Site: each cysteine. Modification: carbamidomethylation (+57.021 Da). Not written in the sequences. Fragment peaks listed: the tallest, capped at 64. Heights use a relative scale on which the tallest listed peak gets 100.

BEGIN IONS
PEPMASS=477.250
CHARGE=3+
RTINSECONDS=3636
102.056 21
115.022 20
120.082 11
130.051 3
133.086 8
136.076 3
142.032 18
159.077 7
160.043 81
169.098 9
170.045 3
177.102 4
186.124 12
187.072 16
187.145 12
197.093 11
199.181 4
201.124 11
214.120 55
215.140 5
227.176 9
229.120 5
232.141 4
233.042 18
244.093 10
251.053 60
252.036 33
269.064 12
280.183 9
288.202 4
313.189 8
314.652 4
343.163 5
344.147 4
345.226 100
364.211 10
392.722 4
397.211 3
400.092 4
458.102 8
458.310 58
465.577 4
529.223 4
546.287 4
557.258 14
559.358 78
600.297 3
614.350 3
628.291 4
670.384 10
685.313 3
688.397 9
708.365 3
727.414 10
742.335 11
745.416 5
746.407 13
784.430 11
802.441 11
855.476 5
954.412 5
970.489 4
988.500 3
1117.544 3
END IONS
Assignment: VNVEDAGGETLGRL
Match confidence: near certain
Other possibilities: n/a
Mods: none; Molecular formula: C59H100N18O23; Calculated monoisotopic mass: 1428.7209 Da; Precursor neutral mass: 1428.728 Da; Specificity: one end was not made by the enzyme
Peak identities:
mz,ion
288.202,y2 +RL
345.226,y3 +G
458.310,y4 +L
559.358,y5 +T
280.183,y5^2
688.397,y6 +E
745.416,y7 +G
802.441,y8 +G
988.500,y10 +DA
1117.544,y11 +E
214.120,b2 +VN
313.189,b3 +V
557.258,b5 +ED
628.291,b6 +A
685.313,b7 +G
742.335,b8 +G
670.384,y6-18
727.414,y7-18
364.211,y7-18^2
784.430,y8-18
392.722,y8-18^2
855.476,y9-18
970.489,y10-18
600.297,y12-17^2
197.093,b2-17
954.412,b10-18
186.124,a2
159.077,internal-DA-28
187.072,internal-DA
187.145,internal-TL-28
201.124,internal-VE-28
215.140,internal-TL
229.120,internal-VE
244.093,internal-DAG
343.163,internal-NVE
344.147,internal-VED
102.056,Imm-E

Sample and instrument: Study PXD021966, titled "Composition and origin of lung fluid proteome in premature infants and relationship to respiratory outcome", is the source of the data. Source species: Homo sapiens. Recorded for this sample: material: tracheal aspirate; clinical group: intubated premature infant with lung injury. Protein cleavage by trypsin. The mass spectrometer used was Q Exactive, with HCD as the fragmentation method.